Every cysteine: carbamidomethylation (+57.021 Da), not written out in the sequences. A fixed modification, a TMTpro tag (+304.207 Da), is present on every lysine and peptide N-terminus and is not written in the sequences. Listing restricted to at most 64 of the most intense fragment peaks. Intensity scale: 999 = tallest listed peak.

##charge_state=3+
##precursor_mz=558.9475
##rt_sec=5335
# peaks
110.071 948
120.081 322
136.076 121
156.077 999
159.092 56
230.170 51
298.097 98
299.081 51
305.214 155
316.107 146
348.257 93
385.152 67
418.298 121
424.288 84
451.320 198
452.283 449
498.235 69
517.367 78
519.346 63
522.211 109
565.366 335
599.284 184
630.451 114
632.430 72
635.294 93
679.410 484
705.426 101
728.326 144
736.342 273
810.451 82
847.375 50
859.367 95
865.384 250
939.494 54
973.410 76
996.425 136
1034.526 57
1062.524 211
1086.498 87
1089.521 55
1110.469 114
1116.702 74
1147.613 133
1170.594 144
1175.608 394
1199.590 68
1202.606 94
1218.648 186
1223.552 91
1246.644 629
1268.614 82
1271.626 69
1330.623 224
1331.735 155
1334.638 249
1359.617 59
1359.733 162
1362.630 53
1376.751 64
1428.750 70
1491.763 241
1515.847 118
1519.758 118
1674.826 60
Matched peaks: no ion series assigned
Proposed peptides: not identified
Measured neutral mass: 1673.821 Da

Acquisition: Sample organism: Rattus norvegicus. Sample details: material: hippocampus; time: aged (70 weeks old at start); tmt mix: ethanol gavage and water gavage rats; fraction: 11. Digested with trypsin. Instrument of acquisition: Q Exactive HF.